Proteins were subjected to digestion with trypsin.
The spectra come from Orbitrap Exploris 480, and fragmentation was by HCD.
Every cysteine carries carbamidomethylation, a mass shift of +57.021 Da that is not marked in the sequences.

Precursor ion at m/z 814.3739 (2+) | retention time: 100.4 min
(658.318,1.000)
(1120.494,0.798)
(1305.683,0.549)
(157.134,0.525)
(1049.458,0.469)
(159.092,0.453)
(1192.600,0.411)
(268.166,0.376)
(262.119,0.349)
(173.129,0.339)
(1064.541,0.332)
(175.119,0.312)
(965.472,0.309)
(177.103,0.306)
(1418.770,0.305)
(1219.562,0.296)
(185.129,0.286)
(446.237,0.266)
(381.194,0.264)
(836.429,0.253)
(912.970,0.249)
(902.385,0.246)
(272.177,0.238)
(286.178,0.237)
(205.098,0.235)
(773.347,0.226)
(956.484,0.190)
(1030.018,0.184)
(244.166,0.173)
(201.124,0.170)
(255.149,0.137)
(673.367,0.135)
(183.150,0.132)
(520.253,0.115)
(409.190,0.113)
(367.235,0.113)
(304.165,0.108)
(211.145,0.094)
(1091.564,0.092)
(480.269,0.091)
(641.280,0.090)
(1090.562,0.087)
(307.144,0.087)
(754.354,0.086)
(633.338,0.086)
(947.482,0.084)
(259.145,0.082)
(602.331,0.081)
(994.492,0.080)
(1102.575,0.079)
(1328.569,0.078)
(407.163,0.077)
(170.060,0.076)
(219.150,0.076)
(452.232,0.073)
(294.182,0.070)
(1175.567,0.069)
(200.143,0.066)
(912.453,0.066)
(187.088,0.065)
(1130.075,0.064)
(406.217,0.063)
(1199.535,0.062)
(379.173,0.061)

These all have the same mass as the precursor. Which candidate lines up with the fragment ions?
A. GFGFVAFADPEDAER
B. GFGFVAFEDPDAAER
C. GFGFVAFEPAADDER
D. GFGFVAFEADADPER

Candidate B: GFGFVAFEDPDAAER. Ion matches (b and y): 9 for A, 12 for B, 10 for C and 10 for D.

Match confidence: firm, 99%
Explained peaks:
175.119 y1
177.103 a2
187.088 b2-18
205.098 b2
262.119 b3
304.165 y2
381.194 a4
409.190 b4
446.237 y4
658.318 y6
773.347 y7
902.385 y8
1049.458 y9
1120.494 y10
1219.562 y11
Probably co-isolated: AITVFSPDGHLLQVEYAQEAVR [z=3] - b2 185.129, b3 286.178, y5 602.331, y6 673.367, y7 836.429, y8 965.472, y9 1064.541, y10 1192.600, y11 1305.683, y12 1418.770